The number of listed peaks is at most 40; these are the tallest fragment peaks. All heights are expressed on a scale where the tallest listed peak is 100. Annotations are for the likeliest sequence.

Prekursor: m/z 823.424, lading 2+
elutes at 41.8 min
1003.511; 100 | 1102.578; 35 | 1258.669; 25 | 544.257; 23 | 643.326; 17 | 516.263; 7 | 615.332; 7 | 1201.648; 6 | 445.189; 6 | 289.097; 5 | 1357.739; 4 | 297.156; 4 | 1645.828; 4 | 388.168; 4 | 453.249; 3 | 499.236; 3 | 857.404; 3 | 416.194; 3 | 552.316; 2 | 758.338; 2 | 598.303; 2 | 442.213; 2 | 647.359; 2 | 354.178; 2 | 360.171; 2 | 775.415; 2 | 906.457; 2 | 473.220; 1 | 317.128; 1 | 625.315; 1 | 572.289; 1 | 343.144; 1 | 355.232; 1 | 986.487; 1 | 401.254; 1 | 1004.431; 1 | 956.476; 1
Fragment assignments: 647.359 y5, 775.415 y6 +Q, 906.457 y7 +M, 1003.511 y8 +P, 1102.578 y9 +V, 1201.648 y10 +V, 1258.669 y11 +G, 1357.739 y12 +V, 289.097 b3 +AGC[Carbamidomethyl], 388.168 b4 +V, 445.189 b5 +G, 544.257 b6 +V, 643.326 b7 +V, 986.487 y8-NH3, 625.315 b7-H2O, 360.171 a4, 516.263 a6, 615.332 a7, 1645.828 precursor, 317.128 int. GC[Carbamidomethyl]V, 758.338 int. PMQC[Carbamidomethyl]LQ
Peptide matches:
1. AGC[Carbamidomethyl]VGVVPMQC[Carbamidomethyl]LQVK (confidence 0.99)
Modifications: carbamidomethylation on C3 and carbamidomethylation on C11
Molecular formula: C69H120N20O20S3
Calculated monoisotopic mass: 1644.8150 Da
Matched intensity: 89%
Bonds covered: 8 of 14
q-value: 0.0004

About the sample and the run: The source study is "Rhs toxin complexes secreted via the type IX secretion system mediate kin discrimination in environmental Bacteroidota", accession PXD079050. Source organism: Chryseobacterium nematophagum. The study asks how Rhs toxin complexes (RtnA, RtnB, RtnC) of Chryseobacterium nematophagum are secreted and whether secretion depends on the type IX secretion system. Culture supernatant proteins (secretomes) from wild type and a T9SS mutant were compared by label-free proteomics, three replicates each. The sample: material: culture supernatant (secreted proteins); genotype: wild type; time: overnight culture; extract: TCA precipitation. Cleavage enzyme: trypsin. Instrument of acquisition: timsTOF HT.